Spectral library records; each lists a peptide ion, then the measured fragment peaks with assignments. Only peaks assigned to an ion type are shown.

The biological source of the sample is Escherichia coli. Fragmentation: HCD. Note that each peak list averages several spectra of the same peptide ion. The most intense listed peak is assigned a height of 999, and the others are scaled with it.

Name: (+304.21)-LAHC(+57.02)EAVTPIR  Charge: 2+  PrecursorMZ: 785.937
110.072; 259 [imm H],
158.093; 106 [y1-NH3],
175.120; 999 [y1],
305.209; 456 [cleaved tag],
368.230; 265 [y3-NH3],
385.257; 210 [y3],
390.298; 142 [a1],
418.295; 925 [b1],
461.336; 49 [a2],
469.279; 50 [y4-NH3],
486.304; 144 [y4],
489.333; 397 [b2],
493.755; 169 [b6++],
498.178; 57 [int AHC(+57.02)E],
598.393; 50 [a3],
626.391; 90 [b3],
656.413; 214 [y6],
945.487; 261 [y8],
986.499; 60 [b6],
1082.548; 348 [y9],
1085.563; 86 [b7],
1153.582; 572 [y10]
Estimated probability: 0.99

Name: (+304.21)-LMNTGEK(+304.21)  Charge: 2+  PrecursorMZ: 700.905
104.053; 51 [imm M],
305.209; 365 [cleaved tag],
390.299; 151 [a1],
418.294; 999 [b1],
451.316; 362 [y1],
521.341; 55 [a2],
549.335; 246 [b2],
580.361; 52 [y2],
637.380; 177 [y3],
663.380; 203 [b3],
692.394; 81 [precursor-NH3++],
738.426; 122 [y4],
764.428; 80 [b4],
852.469; 174 [y5],
950.489; 136 [b6],
983.509; 284 [y6]
Estimated probability: 0.99

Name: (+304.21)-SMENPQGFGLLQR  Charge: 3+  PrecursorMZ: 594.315
101.072; 263 [imm Q],
102.056; 327 [imm E],
104.054; 263 [imm M],
175.120; 609 [y1],
286.154; 143 [y2-NH3],
303.181; 111 [y2],
305.212; 411 [cleaved tag],
392.244; 470 [b1],
416.266; 188 [y3],
495.292; 137 [a2],
505.276; 112 [b2-H2O],
523.286; 276 [b2],
586.374; 426 [y5],
624.333; 143 [a3],
652.329; 487 [b3],
733.439; 215 [y6],
766.373; 675 [b4],
790.463; 999 [y7],
901.495; 250 [y8-NH3],
918.518; 231 [y8],
1015.577; 129 [y9]
Estimated probability: 0.99

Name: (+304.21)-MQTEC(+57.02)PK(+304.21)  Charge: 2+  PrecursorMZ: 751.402
133.044; 94 [imm C(cam)],
305.211; 913 [cleaved tag],
408.260; 207 [a1],
436.254; 727 [b1],
451.319; 999 [y1],
536.318; 102 [a2],
548.374; 802 [y2],
564.314; 384 [b2],
665.361; 78 [b3],
708.395; 73 [y3],
794.401; 279 [b4],
954.429; 293 [b5]
Estimated probability: 0.99

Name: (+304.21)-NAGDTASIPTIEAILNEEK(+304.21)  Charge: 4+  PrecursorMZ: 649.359
102.056; 364 [imm E],
244.093; 102 [int AGD],
294.181; 153 [int IPT-H2O],
305.210; 245 [cleaved tag],
312.192; 111 [int IPT],
314.172; 133 [int IEA],
419.253; 278 [b1],
441.237; 234 [int PTIE],
451.317; 999 [y1],
490.291; 171 [b2],
512.274; 372 [int PTIEA],
547.314; 135 [b3],
580.361; 267 [y2],
625.356; 149 [y8++],
662.340; 366 [b4],
709.404; 100 [y3],
745.373; 116 [b5-H2O],
763.389; 170 [b5],
823.444; 243 [y4],
834.424; 140 [b6],
903.447; 557 [b7-H2O],
921.457; 264 [b7],
936.527; 249 [y5],
1016.530; 100 [b8-H2O],
1034.542; 150 [b8]
Estimated probability: 0.99